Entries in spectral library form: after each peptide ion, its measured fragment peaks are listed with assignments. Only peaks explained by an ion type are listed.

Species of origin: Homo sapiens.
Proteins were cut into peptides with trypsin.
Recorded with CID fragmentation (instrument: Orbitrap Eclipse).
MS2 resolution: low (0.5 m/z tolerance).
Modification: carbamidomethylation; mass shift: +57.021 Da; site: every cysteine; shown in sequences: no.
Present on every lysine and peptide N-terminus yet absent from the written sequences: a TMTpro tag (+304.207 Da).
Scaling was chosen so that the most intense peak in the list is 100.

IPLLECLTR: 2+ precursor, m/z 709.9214
390.29   15 "a1", 418.27   41 "b1",
532.23   4 "y4-NH3", 549.29   8 "y4",
628.65   7 "b3", 678.34   4 "y5",
701.04   4 "precursor-H2O^2", 1001.58   100 "y8",
1002.48   13 "y8+i", 1030.55   3 "b6",
1143.77   1 "b7"
Est. probability: 0.99

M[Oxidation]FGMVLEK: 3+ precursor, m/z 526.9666
347.28   21 "y3^2", 394.21   11 "b4^2",
443.76   76 "b5^2", 451.33   68 "y1",
500.37   100 "b6^2", 562.35   3 "y2-H2O",
580.39   88 "y2", 656.49   2 "b3",
693.49   26 "y3", 694.31   2 "y3+i",
787.39   23 "b4", 788.35   4 "b4+i",
886.52   36 "b5", 887.44   6 "b5+i",
999.56   4 "b6"
Est. probability: 0.98

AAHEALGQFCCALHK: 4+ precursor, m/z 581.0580
292.88   31 "b3^2", 357.32   77 "b4^2",
376.30   7 "b1", 392.75   100 "b5^2",
447.31   29 "b2", 448.38   6 "b2+i",
449.48   50 "b6^2", 451.36   30 "y1",
452.37   5 "y1+i", 477.93   25 "b7^2",
542.02   24 "b8^2", 547.01   16 "y6^2",
556.38   7 "a3", 588.48   10 "y2",
615.53   11 "b9^2", 620.57   36 "y7^2",
624.63   11 "b14^3", 684.63   24 "y8^2",
701.53   4 "y3", 712.86   65 "y9^2",
769.72   63 "y10^2", 805.24   57 "y11^2"
Est. probability: 0.99

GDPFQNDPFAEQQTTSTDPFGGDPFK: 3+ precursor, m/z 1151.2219
477.19   37 "b2", 584.82   72 "y8^2",
598.63   16 "y2", 693.13   18 "y10^2",
695.50   100 "y3", 837.30   23 "y13^2",
849.35   25 "b5", 867.51   23 "y5",
890.38   65 "b13^2", 901.36   16 "y14^2",
963.41   57 "b6", 981.89   14 "b15-H2O^2",
1078.52   16 "b7", 1085.29   23 "b17^2",
1168.72   36 "y8", 1283.66   49 "y9",
1322.57   14 "b9", 1393.69   37 "b10",
1471.98   28 "y11", 1522.64   45 "b11",
1536.74   21 "y25-H2O^2"
Est. probability: 0.99